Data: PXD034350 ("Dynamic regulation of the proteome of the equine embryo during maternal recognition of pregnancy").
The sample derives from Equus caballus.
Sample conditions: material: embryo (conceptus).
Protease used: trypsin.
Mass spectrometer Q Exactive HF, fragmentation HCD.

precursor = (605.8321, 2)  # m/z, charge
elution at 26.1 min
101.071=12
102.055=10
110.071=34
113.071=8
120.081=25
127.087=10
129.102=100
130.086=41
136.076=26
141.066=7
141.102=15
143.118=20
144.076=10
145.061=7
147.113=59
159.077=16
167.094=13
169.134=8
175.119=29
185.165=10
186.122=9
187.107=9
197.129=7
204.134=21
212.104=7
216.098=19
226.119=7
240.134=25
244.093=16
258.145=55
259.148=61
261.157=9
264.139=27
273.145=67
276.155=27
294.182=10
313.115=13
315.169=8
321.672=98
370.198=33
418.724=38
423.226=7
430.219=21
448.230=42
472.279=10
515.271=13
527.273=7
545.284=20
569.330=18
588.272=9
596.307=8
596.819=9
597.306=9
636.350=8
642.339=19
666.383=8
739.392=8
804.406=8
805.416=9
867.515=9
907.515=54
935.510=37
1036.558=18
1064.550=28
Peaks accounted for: 129.102 [y1-H2O]; 321.672 [b5++]; 147.113 [y1]; 258.145 [y2-H2O]; 907.515 [a8]; 448.230 [b3]; 130.086 [y1-NH3]; 418.724 [b7++]; 935.510 [b8]; 370.198 [b6++]; 1064.550 [b9]; 276.155 [y2]; 120.081 [immonium F]; 430.219 [b3-H2O]; 545.284 [b4]; 642.339 [b5]; 569.330 [y5]; 1036.558 [a9]; 472.279 [y4]; 294.182 [int(PPV)]; 102.055 [immonium E]; 169.134 [int(PV-CO)]; 666.383 [y6]; 739.392 [b6]; 197.129 [int(PV)]; 527.273 [b4-H2O]; 423.226 [int(PPVE)]
Match: (cam)-RFSPPPPVEK 50%
Neutral mass: 1209.650 Da